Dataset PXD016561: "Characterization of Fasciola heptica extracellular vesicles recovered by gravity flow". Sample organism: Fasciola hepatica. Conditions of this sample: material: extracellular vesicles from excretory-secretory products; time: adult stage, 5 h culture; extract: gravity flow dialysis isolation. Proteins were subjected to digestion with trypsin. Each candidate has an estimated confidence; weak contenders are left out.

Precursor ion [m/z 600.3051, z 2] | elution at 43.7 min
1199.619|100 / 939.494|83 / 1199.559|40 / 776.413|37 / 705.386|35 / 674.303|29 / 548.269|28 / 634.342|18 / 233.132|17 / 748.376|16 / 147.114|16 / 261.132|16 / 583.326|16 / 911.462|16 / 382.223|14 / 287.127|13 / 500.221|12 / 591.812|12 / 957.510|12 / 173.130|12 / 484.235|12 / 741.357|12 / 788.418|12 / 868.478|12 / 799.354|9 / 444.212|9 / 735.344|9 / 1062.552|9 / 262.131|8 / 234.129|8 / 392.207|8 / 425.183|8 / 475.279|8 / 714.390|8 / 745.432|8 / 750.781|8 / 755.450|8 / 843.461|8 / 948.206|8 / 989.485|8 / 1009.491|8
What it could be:
1. M[Oxidation]IYAASTDAIK, almost certain
Modifications: oxidation on M1; Formula: C52H86N12O18S; Theoretical neutral mass: 1198.5904 Da; Intensity explained: 31%; Taxon: Fasciola hepatica; Precursor neutral mass: 1198.596 Da
Fragment assignments: y9 = 939.494; y8 = 776.413; y7 = 705.386; y6 = 634.342; a2 = 233.132; y1 = 147.114; b2 = 261.132